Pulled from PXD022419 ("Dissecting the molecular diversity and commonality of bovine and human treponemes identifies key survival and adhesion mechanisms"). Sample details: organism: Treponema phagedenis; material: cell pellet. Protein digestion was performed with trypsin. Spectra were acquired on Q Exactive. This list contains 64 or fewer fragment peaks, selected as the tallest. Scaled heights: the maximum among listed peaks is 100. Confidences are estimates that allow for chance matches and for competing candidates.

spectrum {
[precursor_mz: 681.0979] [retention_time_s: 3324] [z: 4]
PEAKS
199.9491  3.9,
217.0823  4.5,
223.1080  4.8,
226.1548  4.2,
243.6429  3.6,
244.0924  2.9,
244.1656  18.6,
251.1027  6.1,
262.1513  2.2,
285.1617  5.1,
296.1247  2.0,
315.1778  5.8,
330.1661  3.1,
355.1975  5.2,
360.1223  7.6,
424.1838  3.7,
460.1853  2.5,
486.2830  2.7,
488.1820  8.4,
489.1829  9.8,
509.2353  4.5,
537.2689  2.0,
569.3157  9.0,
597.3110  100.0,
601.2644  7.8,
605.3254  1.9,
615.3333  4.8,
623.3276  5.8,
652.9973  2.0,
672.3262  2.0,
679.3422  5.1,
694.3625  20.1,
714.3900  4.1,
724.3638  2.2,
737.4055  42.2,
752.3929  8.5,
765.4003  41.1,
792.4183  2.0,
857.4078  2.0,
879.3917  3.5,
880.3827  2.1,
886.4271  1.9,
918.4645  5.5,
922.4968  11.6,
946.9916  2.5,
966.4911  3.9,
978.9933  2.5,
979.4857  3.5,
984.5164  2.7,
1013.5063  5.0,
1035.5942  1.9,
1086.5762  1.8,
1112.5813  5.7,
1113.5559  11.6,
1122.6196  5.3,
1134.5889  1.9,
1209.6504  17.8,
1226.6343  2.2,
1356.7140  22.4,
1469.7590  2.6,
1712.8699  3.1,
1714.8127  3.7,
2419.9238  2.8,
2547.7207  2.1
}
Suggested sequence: SARPGQPAPM[Oxidation]DGAIFSSLGLHELEPK
P(correct): 0.99
Molecular formula: C119H189N33O38S
Monoisotopic mass: 2720.3592 Da
Precursor error: +1.2 ppm
Backbone bonds with an ion: 13 of 25
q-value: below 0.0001
Fragment ions: [(226.1548, "y2-H2O"), (244.0924, "internal DGA"), (244.1656, "y2"), (315.1778, "b3"), (355.1975, "y3-H2O"), (360.1223, "internal PM[Oxidation]D"), (488.1820, "internal PM[Oxidation]DGA"), (509.2353, "internal HELE"), (569.3157, "a6"), (597.3110, "b6"), (601.2644, "internal PM[Oxidation]DGAI"), (605.3254, "y11^2+"), (615.3333, "y5"), (652.9973, "y18^3+"), (694.3625, "b7"), (737.4055, "a8"), (752.3929, "y6"), (765.4003, "b8"), (922.4968, "y8"), (946.9916, "y18-CH4SO^2+"), (978.9933, "y18^2+"), (1035.5942, "y9"), (1122.6196, "y10"), (1209.6504, "y11"), (1356.7140, "y12"), (1712.8699, "y16")]